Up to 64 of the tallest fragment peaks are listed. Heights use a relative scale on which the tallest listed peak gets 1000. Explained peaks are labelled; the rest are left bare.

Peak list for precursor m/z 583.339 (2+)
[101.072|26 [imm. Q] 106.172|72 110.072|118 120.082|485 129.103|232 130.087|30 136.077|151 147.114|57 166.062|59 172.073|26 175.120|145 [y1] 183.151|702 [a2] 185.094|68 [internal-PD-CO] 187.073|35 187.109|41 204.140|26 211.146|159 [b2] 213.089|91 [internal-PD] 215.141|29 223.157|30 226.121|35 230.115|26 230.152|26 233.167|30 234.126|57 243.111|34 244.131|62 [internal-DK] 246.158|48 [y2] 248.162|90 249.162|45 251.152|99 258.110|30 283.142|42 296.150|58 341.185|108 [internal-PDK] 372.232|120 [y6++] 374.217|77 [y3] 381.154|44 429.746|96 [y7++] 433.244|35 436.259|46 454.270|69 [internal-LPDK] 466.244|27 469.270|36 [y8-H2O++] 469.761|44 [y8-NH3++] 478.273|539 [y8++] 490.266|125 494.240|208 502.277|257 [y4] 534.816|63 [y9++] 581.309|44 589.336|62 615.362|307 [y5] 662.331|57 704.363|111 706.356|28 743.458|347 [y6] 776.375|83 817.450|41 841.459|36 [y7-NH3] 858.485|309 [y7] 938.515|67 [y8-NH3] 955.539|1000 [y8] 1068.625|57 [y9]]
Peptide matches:
* PLPDKLQQAR (very strong)
PTMs: none; Elemental formula: C51H88N16O15; Calculated mass: 1164.6615 Da; Backbone bonds with an ion: 9 of 9; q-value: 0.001; Precursor neutral mass: 1164.663 Da

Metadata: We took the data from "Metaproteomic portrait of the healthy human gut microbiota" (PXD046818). Fecal samples from existing datasets; LC-MS/MS data-dependent label-free acquisition on Orbitrap instruments, no subcellular or offline peptide fractionation; preparation per original studies. Conditions of this sample: organism: human gut metagenome; material: feces; clinical group: healthy. The peptides come from proteins digested with trypsin. MS instrument: orbitrap | fragmentation: HCD.